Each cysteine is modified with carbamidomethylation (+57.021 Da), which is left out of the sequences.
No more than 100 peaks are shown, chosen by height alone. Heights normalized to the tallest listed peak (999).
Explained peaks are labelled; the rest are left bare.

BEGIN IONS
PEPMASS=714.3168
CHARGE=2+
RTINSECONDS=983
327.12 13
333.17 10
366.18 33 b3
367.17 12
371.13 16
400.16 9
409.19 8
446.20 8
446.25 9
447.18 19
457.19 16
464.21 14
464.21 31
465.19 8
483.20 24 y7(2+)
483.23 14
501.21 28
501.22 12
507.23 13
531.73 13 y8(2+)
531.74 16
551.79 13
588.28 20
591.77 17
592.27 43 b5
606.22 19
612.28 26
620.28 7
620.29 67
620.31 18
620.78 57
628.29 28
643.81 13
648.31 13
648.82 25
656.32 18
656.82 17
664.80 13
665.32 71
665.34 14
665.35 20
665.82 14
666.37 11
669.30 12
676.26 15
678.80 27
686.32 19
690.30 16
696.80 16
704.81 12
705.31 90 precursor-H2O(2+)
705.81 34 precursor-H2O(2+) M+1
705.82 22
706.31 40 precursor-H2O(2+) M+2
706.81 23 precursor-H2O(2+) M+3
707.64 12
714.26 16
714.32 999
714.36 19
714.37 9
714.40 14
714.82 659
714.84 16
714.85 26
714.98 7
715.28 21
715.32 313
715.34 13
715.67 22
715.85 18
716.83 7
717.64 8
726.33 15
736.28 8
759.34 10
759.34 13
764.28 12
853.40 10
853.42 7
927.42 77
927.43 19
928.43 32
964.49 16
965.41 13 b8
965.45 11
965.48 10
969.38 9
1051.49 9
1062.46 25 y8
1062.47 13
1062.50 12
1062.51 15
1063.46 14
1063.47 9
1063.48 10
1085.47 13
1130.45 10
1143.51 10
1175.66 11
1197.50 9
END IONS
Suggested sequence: FFAPECGRCQR
Certainty: probable
Other contenders: n/a
PTMs: only the fixed ones | Monoisotopic mass: 1426.6234 Da | Mass error: -3.1 ppm | Intensity explained: 9% | Cleavages seen: 4 of 10 | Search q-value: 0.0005 | Observed mass: 1426.619 Da | Order not fixed by the main ion series: F1-A3, C6-R8, C9-R11

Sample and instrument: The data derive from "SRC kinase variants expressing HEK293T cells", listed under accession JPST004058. The biological material was derived from Homo sapiens. Conditions of this sample: strain: HEK293T; material: cell lysate; extract: TiO2 phosphopeptide enrichment. The proteins were cleaved with trypsin.